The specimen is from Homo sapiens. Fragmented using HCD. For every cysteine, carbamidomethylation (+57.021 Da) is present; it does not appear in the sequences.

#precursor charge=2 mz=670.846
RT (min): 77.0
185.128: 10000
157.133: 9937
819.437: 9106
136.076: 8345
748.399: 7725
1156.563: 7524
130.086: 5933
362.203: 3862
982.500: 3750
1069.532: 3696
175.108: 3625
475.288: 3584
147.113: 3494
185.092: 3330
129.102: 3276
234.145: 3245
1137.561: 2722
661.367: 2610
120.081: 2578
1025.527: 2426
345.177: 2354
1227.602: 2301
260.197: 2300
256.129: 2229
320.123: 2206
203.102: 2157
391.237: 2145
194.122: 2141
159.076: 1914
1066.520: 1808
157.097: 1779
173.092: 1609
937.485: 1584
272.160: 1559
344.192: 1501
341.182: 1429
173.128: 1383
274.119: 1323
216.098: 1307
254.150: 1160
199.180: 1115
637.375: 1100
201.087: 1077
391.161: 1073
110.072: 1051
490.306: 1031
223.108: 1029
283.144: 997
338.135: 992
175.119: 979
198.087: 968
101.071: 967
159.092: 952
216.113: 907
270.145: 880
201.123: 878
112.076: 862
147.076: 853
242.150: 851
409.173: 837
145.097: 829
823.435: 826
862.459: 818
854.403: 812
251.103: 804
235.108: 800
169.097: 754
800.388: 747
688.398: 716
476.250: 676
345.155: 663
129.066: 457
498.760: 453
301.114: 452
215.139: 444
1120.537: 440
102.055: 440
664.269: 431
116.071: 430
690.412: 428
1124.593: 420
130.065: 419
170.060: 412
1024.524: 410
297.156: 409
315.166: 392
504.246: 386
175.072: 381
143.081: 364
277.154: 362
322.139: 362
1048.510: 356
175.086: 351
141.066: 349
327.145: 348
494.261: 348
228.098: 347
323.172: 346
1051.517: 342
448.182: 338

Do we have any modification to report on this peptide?
No, there is none to report.

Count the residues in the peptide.
It has 12 residues.

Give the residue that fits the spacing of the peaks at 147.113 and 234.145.
The match is serine (S): gap 87.032, residue mass 87.032.

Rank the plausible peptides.
LASSYASWIQSK, 0.99

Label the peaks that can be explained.
  101.071 Imm-Q
  129.102 y1-H2O
  130.086 y1-NH3
  136.076 Imm-Y
  141.066 internal AS-H2O
  147.076 internal SS-CO
  147.113 y1
  157.133 a2
  159.076 internal AS
  159.092 Imm-W
  175.072 internal SS
  185.128 b2
  198.087 internal QS-H2O
  216.098 internal QS
  223.108 internal SY-CO
  234.145 y2
  235.108 internal YA
  242.150 internal IQ
  251.103 internal SY
  254.150 b3-H2O
  272.160 b3
  274.119 internal SW
  320.123 internal SSY-H2O
  322.139 internal SYA
  327.145 internal ASW-H2O
  338.135 internal SSY
  341.182 b4-H2O
  344.192 y3-H2O
  345.155 internal ASW
  345.177 y3-NH3
  362.203 y3
  409.173 internal ASSY
  475.288 y4
  504.246 b5-H2O
  661.367 y5
  748.399 y6
  819.437 y7
  982.500 y8
  1051.517 y9-H2O
  1069.532 y9
  1156.563 y10
  1227.602 y11

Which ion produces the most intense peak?
The ion observed at m/z 185.128 is b2. It represents the first 2 residues (LA), charge 1+.

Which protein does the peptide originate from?
Prostasin (PRSS8, Q16651), residues 273 to 284.